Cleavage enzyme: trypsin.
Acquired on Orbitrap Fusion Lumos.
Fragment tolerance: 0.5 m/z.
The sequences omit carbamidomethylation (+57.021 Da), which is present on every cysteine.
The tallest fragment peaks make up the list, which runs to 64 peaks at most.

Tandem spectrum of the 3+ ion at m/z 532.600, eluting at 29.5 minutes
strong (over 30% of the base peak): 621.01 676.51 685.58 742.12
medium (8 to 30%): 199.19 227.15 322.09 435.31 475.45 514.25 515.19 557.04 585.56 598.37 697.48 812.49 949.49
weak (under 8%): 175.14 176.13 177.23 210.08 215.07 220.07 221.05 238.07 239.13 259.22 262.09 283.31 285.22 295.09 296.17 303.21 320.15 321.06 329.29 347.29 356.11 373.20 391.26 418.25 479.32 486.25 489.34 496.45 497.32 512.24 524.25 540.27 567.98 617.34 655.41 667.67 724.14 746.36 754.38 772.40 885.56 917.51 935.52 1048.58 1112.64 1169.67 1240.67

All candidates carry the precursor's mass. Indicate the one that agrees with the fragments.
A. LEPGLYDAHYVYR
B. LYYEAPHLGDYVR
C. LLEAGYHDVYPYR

C - LLEAGYHDVYPYR.

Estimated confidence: 99%
Peak labels: 175.14 y1 | 199.19 a2 | 227.15 b2 | 418.25 y3-NH3 | 435.31 y3 | 475.45 y7++ | 557.04 y8++ | 585.56 y9++ | 598.37 y4 | 621.01 y10++ | 676.51 y11-H2O++ | 685.58 y11++ | 697.48 y5 | 742.12 y12++ | 812.49 y6 | 949.49 y7 | 1112.64 y8 | 1169.67 y9